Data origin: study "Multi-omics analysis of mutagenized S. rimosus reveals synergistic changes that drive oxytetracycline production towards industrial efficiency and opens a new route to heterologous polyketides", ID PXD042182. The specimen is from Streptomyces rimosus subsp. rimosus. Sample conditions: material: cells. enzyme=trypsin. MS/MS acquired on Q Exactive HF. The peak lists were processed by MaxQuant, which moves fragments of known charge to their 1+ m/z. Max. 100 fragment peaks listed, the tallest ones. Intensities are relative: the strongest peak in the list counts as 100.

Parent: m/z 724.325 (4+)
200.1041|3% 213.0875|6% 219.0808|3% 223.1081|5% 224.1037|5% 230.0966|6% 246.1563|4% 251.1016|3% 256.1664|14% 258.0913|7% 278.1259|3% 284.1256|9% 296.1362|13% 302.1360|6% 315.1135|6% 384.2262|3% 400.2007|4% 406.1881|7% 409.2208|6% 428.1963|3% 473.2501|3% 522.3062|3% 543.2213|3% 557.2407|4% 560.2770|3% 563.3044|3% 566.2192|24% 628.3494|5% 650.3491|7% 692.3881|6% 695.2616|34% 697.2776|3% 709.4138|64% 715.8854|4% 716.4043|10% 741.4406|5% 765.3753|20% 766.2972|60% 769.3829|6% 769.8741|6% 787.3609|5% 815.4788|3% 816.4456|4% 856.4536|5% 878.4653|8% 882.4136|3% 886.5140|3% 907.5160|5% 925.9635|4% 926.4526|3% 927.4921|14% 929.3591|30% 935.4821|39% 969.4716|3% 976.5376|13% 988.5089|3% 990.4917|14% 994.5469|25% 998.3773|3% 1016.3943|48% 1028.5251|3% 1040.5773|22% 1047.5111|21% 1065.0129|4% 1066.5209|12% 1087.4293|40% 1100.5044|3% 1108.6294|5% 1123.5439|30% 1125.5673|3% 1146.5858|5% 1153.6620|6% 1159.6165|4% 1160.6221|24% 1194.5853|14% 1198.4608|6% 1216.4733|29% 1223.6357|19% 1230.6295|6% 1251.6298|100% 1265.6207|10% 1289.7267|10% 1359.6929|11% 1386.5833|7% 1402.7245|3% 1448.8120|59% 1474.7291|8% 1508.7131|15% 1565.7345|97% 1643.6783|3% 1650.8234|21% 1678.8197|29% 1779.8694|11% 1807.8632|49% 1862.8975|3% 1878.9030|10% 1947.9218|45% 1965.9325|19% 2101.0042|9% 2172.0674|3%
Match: RRPAIDPTSPC[Carbamidomethyl]PC[Carbamidomethyl]GLEASYAEC[Carbamidomethyl]C[Carbamidomethyl]AR [99%]
PTMs: carbamidomethylation on C11, carbamidomethylation on C13, carbamidomethylation on C22 and carbamidomethylation on C23
Formula: C117H188N38O40S4
Explained intensity: 62%
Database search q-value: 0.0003
Protein: UPF0225 protein SRIMR7_00990 (SRIMR7_00990, A0ABY3YS08)
Protein positions: 8-32
Taxon: Streptomyces rimosus
Neutral mass: 2893.271 Da
Assignments: internal DP 213.0875 | internal SY-CO 223.1081 | internal PC[Carbamidomethyl]-CO 230.0966 | y2 246.1563 | internal SY 251.1016 | internal PC[Carbamidomethyl] 258.0913 | internal PC[Carbamidomethyl]G 315.1135 | y3 406.1881 | internal PC[Carbamidomethyl]GL 428.1963 | internal PTSPC[Carbamidomethyl] 543.2213 | internal PC[Carbamidomethyl]GLE 557.2407 | b15+++ 560.2770 | y4 566.2192 | b6-NH3 692.3881 | y5 695.2616 | b6 709.4138 | y6 766.2972 | b8 907.5160 | y7 929.3591 | b9-H2O 976.5376 | b9 994.5469 | y8-H2O 998.3773 | y8 1016.3943 | y9 1087.4293 | y10-H2O 1198.4608 | y10 1216.4733 | a11 1223.6357 | b11 1251.6298 | y12 1386.5833 | b13 1508.7131 | b14 1565.7345 | y14 1643.6783 | a15 1650.8234 | b15 1678.8197 | a16 1779.8694 | b16 1807.8632 | b17 1878.9030 | b18-H2O 1947.9218 | b18 1965.9325